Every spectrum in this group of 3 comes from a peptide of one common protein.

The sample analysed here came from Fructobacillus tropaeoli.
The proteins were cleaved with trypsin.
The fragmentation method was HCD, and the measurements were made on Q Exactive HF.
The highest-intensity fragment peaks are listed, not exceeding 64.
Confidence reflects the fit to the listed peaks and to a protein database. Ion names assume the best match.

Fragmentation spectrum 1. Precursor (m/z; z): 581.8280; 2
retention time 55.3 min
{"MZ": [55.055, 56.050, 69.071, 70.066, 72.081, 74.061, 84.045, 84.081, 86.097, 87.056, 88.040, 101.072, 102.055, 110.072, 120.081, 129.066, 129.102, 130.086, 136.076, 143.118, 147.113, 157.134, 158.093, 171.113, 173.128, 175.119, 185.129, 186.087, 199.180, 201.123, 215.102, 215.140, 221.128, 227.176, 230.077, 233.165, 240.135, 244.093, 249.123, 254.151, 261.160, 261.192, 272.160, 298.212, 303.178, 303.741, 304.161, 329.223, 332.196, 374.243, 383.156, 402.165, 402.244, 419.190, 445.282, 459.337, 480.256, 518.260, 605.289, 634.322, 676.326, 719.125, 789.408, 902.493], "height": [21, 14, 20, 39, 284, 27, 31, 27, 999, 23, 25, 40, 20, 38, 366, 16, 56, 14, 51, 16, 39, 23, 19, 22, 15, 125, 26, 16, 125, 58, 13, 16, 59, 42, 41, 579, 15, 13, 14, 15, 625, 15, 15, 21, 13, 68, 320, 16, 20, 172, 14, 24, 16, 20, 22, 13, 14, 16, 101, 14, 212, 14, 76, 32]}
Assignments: 175.119 y1 +R | 304.161 y2 +E | 419.190 y3 +D | 518.260 y4 +V | 605.289 y5 +S | 676.326 y6 +A | 789.408 y7 +I | 902.493 y8 +L | 261.160 b2 +IF | 374.243 b3 +L | 158.093 y1-NH3 | 402.165 y3-NH3 | 233.165 a2 | 157.134 int. IA-CO | 185.129 int. IA | 199.180 int. LI-CO | 215.102 int. VD | 227.176 int. LI | 254.151 int. IAS-H2O | 272.160 int. IAS | 298.212 int. LIA | 445.282 int. FLIA | 72.081 Imm-V | 84.045 Imm-E-H2O | 86.097 Imm-L/I | 88.040 Imm-D | 102.055 Imm-E | 120.081 Imm-F
Match: IFLIASVDER
Est. probability: 99%

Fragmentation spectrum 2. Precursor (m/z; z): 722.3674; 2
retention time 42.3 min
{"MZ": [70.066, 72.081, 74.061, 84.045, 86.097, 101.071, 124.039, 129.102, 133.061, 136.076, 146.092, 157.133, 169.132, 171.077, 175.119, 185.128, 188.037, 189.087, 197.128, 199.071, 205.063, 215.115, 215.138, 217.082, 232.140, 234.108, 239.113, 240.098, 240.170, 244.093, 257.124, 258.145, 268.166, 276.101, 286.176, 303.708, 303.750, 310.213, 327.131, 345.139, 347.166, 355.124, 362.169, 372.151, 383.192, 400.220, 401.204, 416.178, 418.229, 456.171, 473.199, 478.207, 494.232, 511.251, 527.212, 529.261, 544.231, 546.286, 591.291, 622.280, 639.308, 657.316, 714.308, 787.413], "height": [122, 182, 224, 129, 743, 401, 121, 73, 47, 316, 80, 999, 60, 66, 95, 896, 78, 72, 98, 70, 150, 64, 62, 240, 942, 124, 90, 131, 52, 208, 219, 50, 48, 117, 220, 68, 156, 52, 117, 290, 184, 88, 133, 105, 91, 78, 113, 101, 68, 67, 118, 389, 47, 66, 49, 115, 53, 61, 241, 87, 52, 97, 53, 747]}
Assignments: 175.119 y1 +R | 232.140 y2 +G | 347.166 y3 +D | 478.207 y4 +M | 591.291 y5 +I | 787.413 y7 +PV | 185.128 b2 +AL | 286.176 b3 +T | 401.204 b4 +D | 529.261 b5 +Q | 657.316 b6 +Q | 215.115 y2-NH3 | 268.166 b3-H2O | 383.192 b4-H2O | 511.251 b5-H2O | 639.308 b6-H2O | 157.133 a2 | 169.132 int. PV-CO | 189.087 int. TD-CO | 197.128 int. PV | 199.071 int. TD-H2O | 215.138 int. LT | 217.082 int. TD | 244.093 int. DQ | 257.124 int. QQ | 310.213 int. PVI | 327.131 int. TDQ-H2O | 345.139 int. TDQ | 372.151 int. DQQ | 473.199 int. TDQQ | 70.066 Imm-P | 72.081 Imm-V | 74.061 Imm-T | 84.045 Imm-Q-NH3 | 86.097 Imm-L/I | 101.071 Imm-Q
Match: ALTDQQPVIMDGR
Est. probability: 99%

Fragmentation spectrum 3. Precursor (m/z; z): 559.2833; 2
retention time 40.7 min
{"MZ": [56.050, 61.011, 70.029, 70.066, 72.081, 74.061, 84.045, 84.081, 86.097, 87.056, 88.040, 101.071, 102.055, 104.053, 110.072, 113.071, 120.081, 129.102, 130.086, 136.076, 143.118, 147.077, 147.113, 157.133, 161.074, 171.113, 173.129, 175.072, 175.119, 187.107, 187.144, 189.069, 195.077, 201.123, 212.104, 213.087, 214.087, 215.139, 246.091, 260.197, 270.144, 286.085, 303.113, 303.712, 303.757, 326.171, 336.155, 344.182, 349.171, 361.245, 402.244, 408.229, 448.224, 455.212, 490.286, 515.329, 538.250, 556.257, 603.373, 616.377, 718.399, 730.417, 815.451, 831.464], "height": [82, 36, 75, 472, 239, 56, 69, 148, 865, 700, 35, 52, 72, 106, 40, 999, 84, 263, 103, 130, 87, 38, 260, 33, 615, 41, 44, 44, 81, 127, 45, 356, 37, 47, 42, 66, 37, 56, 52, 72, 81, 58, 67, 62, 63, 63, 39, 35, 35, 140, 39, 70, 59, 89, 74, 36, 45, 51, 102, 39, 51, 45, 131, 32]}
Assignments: 147.113 y1 +K | 260.197 y2 +L | 361.245 y3 +T | 490.286 y4 +E | 603.373 y5 +L | 718.399 y6 +D | 815.451 y7 +P | 408.229 y7(2+) | 189.069 b2 +GM | 303.113 b3 +N | 129.102 y1-H2O | 130.086 y1-NH3 | 286.085 b3-NH3 | 161.074 a2 | 187.144 int. TL-CO | 212.104 int. NP | 213.087 int. PD | 215.139 int. TL | 246.091 int. MN | 326.171 int. PDL | 344.182 int. LET | 455.212 int. PDLE | 70.066 Imm-P | 74.061 Imm-T | 84.045 Imm-E-H2O | 84.081 Imm-K-NH3 | 86.097 Imm-L/I | 87.056 Imm-N | 88.040 Imm-D | 102.055 Imm-E | 104.053 Imm-M
Match: GMNPDLETLK
Est. probability: 99%
Further peaks fit a co-eluting peptide: SSLTNTLINR/2 at m/z 559.81, with 175.072 b2 | 175.119 y1 | 402.244 y3 | 515.329 y4 | 616.377 y5 | 730.417 y6 | 831.464 y7

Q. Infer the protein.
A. Cytidylate kinase (cmk, A0ABN9YJP0).

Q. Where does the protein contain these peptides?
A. ALTDQQPVIMDGR (120-132), IFLIASVDER (146-155), GMNPDLETLK (167-176).

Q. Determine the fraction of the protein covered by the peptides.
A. 15% coverage, from 33 of 225 residues.